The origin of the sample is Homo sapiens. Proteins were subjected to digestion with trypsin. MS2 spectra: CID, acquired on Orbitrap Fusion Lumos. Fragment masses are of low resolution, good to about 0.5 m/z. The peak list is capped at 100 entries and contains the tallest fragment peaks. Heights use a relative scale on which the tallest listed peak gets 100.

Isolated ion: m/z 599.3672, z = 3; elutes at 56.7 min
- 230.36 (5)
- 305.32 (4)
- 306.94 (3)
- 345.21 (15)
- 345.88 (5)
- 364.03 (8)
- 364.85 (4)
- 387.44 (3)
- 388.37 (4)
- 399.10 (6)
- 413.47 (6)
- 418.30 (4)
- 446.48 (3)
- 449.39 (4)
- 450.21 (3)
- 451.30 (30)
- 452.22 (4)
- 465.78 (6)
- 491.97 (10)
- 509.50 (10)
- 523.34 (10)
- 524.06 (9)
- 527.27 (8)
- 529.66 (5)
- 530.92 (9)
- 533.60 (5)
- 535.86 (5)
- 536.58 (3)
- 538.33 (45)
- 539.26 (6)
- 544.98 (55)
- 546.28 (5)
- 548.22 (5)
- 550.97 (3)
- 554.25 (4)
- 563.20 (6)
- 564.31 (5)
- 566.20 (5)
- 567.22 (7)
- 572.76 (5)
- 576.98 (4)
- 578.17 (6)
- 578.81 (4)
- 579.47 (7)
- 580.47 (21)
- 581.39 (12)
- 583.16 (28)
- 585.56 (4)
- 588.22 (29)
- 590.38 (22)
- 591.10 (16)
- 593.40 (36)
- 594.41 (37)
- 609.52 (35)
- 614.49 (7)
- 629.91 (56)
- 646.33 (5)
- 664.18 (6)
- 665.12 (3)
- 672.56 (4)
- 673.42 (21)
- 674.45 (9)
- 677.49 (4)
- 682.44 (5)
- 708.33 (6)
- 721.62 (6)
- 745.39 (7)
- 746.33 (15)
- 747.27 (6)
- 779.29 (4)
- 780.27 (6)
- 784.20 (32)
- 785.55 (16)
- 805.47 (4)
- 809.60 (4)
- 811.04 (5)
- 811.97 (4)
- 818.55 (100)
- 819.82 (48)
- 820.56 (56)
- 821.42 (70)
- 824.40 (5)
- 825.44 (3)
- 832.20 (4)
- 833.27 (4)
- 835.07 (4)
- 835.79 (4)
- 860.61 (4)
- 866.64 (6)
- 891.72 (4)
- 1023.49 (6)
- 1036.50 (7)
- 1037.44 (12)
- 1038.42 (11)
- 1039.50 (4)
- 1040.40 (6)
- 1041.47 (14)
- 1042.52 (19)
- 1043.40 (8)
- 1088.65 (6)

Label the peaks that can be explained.
629.91	b9++
544.98	b7++
538.33	y2+
594.41	b8++
593.40	parent-H2O+++
609.52	y3+
451.30	y1+
673.42	b10++
345.21	b3++
509.50	b6++
1088.65	b7+
866.64	y6+
539.26	y2+ isotope
452.22	y1+ isotope
418.30	b1+

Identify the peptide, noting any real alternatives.
[TMTpro]-IRDQLSAVASK[TMTpro] - secure, 99%